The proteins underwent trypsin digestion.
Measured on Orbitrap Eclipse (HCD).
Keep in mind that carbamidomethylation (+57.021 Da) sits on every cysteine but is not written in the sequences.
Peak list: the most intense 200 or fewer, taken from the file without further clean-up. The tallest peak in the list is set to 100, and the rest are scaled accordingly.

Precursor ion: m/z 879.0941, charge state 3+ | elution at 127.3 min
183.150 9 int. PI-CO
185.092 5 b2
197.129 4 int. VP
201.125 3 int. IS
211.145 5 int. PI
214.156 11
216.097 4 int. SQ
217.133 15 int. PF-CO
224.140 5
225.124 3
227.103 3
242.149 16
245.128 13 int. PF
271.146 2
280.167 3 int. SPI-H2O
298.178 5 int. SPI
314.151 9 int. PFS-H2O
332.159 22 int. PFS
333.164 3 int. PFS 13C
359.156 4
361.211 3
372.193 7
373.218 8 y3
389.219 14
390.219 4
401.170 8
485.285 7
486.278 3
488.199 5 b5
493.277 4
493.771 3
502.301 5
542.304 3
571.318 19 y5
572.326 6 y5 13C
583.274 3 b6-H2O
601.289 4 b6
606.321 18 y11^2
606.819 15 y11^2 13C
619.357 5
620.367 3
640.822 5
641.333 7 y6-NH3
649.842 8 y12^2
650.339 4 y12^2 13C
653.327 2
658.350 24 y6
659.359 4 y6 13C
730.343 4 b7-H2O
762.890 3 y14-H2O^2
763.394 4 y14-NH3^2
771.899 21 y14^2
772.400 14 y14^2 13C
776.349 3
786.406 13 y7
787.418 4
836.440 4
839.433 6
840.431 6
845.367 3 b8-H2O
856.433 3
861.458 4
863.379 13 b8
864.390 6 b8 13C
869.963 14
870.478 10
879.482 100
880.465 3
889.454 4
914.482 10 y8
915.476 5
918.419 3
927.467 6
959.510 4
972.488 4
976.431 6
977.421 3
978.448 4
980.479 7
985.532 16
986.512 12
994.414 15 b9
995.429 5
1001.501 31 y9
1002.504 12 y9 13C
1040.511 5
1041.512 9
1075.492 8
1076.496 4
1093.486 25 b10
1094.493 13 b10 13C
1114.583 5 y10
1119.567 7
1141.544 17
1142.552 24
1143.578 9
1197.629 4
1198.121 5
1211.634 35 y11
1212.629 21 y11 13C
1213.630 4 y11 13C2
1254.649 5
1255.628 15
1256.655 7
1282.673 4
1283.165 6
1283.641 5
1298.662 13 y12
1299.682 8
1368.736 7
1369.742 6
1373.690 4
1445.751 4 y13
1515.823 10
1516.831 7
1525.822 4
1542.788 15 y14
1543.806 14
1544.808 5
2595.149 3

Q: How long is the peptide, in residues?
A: It contains 24 residues.

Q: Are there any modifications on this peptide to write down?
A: Nope.

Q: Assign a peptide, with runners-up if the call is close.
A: SPSTDIFDMVPFSPISQQSPTPTR
ID confidence: 99%
Lower-ranked matches: -
Probable second peptide in the scan: QLFLITNSPFSFVDK (2+, m/z 878.47): b2 at 242.149, b3 at 389.219, b4 at 502.301, y7 at 839.433, y10 at 1141.544